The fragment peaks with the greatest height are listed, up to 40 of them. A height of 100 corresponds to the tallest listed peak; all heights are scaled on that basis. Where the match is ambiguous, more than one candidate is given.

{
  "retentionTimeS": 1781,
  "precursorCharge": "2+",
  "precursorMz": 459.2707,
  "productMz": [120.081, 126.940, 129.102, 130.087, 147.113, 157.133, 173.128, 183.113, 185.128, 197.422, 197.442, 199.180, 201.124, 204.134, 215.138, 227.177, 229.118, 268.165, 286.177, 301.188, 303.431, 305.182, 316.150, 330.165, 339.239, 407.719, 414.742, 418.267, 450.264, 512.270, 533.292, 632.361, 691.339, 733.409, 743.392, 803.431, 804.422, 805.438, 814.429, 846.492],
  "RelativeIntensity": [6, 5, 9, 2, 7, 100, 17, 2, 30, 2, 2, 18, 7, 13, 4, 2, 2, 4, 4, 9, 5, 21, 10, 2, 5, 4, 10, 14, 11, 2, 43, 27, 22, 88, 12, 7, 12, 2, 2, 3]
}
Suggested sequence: ALTVDLTGK
Est. probability: 99%
Formula: C40H72N10O14
Precursor error: +4.2 ppm
Matched intensity: 75%
Observed mass: 916.527 Da
Stretches of unproven order: none
Fragment matches:
a2: 157.133
y7: 733.409
y5: 533.292
b2: 185.128
y6: 632.361
y3: 305.182
y4: 418.267
y2: 204.134
prec-H2O²⁺: 450.264
internal-TVD: 316.150
y8-H2O²⁺: 414.742
y1-H2O: 129.102
y1: 147.113
y4-NH3²⁺: 201.124
b3: 286.177
internal-LT: 215.138
b3-H2O: 268.165
y8: 846.492
internal-DL: 229.118
internal-DLT: 330.165
y1-NH3: 130.087

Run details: The peptides result from digestion with trypsin. Dissociation method: HCD.